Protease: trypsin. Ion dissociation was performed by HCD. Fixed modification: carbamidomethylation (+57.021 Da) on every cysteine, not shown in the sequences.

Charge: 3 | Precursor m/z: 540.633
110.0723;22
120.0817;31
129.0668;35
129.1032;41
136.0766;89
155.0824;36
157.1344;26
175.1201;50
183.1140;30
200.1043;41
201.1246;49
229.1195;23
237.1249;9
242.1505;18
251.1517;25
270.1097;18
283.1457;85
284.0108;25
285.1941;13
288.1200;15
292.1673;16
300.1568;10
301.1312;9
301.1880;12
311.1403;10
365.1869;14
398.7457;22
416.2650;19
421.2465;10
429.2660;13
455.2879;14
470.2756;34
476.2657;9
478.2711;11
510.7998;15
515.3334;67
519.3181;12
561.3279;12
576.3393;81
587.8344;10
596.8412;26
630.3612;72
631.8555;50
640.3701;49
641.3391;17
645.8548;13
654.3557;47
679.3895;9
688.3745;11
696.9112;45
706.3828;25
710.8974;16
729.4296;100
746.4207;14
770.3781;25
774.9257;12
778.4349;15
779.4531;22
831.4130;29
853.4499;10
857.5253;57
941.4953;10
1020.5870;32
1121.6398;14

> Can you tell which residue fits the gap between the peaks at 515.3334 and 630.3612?
Between the peaks lies a gap of 115.0278, matching aspartate (D), for which the residue mass is 115.0269.

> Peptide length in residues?
15 amino acid residues.

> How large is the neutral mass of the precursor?
The m/z less the proton mass (1.00728), all multiplied by 3, is 1618.877 Da.

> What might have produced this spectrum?
AGAIN(deam)ATYKVDVIQR
How sure: almost certain, 99%

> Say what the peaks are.
y6 729.4296 | immonium Y 136.0766 | y5 630.3612 | y4 515.3334 | y7 857.5253 | y1 175.1201 | internal IN(deam)-CO 201.1246 | y11++ 654.3557 | b3 200.1043 | b2 129.0668 | y8 1020.5870 | y10++ 596.8412 | internal IN(deam) 229.1195 | y3 416.2650 | internal N(deam)AT-H2O 270.1097 | internal IQ 242.1505 | y12++ 710.8974 | internal YK 292.1673 | internal N(deam)AT 288.1200 | y8++ 510.7998 | y13++ 746.4207 | y9 1121.6398 | y7++ 429.2660 | y14++ 774.9257 | y9++ 561.3279 | y10-H2O++ 587.8344 | internal AIN(deam) 300.1568

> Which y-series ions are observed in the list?
y1, y3, y4, y5, y6, y7, y8, y9, y10, y11, y12, y13 and y14.

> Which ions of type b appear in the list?
b2 and b3.

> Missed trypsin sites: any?
1: after K9.